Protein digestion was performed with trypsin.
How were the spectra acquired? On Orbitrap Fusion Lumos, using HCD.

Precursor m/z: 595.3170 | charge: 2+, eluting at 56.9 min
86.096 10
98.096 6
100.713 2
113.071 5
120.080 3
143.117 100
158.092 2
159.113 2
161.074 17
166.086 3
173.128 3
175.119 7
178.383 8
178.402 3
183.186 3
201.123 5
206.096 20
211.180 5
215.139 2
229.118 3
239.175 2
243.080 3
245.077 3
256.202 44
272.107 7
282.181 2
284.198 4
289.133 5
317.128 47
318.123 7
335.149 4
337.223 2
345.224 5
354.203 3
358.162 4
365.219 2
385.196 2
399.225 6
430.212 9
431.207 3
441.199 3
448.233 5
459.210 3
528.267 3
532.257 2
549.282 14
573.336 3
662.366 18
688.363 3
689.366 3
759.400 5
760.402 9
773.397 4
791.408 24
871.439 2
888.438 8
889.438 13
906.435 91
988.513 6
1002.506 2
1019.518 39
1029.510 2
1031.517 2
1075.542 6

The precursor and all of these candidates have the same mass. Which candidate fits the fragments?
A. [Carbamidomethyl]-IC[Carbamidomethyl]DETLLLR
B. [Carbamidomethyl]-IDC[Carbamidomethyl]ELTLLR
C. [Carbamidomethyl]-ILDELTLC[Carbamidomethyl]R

C: [Carbamidomethyl]-ILDELTLC[Carbamidomethyl]R. Matched ions (b and y): 2 for A, 2 for B and 11 for C.

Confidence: 85%
Identified fragments: immonium L/I 86.096 | a_1+ 143.117 | y_1-NH3+ 158.092 | y_1+ 175.119 | int LD-CO 201.123 | int LT 215.139 | int LD 229.118 | int DE 245.077 | a_2+ 256.202 | b_2+ 284.198 | y_2-NH3+ 318.123 | y_2+ 335.149 | int LDE 358.162 | b_3+ 399.225 | y_3-NH3+ 431.207 | y_3+ 448.233 | int DELT 459.210 | b_4+ 528.267 | y_4-NH3+ 532.257 | y_4+ 549.282 | y_5+ 662.366 | y_6-H2O+ 773.397 | y_6+ 791.408 | y_7+ 906.435 | y_8+ 1019.518